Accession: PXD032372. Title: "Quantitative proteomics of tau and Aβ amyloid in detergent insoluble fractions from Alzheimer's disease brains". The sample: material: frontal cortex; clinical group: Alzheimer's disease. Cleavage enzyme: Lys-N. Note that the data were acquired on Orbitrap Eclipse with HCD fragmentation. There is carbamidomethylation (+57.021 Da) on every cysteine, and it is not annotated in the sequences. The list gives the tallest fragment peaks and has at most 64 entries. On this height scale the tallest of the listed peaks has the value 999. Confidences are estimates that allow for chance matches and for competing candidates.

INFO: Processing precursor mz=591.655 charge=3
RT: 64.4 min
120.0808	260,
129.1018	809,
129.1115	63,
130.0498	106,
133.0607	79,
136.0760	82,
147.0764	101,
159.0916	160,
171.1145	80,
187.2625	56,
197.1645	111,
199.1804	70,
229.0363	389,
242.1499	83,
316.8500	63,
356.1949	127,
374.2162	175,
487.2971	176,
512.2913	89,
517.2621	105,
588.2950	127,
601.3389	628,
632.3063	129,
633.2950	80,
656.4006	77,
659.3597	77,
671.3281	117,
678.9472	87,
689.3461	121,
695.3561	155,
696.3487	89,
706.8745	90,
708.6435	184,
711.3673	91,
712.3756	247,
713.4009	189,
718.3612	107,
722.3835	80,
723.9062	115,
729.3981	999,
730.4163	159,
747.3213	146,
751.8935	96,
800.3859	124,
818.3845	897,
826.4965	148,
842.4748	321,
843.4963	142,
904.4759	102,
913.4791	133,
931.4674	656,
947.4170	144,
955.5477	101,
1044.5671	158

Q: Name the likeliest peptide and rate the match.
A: KASTEATELLQNIRQA
Match probability: 99%

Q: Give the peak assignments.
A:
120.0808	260 unassigned,
129.1018	809 unassigned,
129.1115	63 Imm-R,
130.0498	106 unassigned,
133.0607	79 unassigned,
136.0760	82 unassigned,
147.0764	101 unassigned,
159.0916	160 unassigned,
171.1145	80 unassigned,
187.2625	56 unassigned,
197.1645	111 unassigned,
199.1804	70 unassigned,
229.0363	389 unassigned,
242.1499	83 internal-LQ,
316.8500	63 unassigned,
356.1949	127 unassigned,
374.2162	175 y3,
487.2971	176 y4,
512.2913	89 internal-QNIR,
517.2621	105 b5,
588.2950	127 b6,
601.3389	628 y5,
632.3063	129 unassigned,
633.2950	80 unassigned,
656.4006	77 unassigned,
659.3597	77 unassigned,
671.3281	117 b7-H2O,
678.9472	87 unassigned,
689.3461	121 b7,
695.3561	155 unassigned,
696.3487	89 unassigned,
706.8745	90 unassigned,
708.6435	184 unassigned,
711.3673	91 unassigned,
712.3756	247 y6-NH3,
713.4009	189 unassigned,
718.3612	107 unassigned,
722.3835	80 unassigned,
723.9062	115 unassigned,
729.3981	999 y6,
730.4163	159 unassigned,
747.3213	146 unassigned,
751.8935	96 unassigned,
800.3859	124 b8-H2O,
818.3845	897 b8,
826.4965	148 unassigned,
842.4748	321 y7,
843.4963	142 unassigned,
904.4759	102 unassigned,
913.4791	133 unassigned,
931.4674	656 b9,
947.4170	144 unassigned,
955.5477	101 unassigned,
1044.5671	158 b10
Looks chimeric with: KILDSVGIEADDDRLN (3+), giving y1 (133.0607), b6 (656.4006), y6 (747.3213), b8 (826.4965), b9 (955.5477)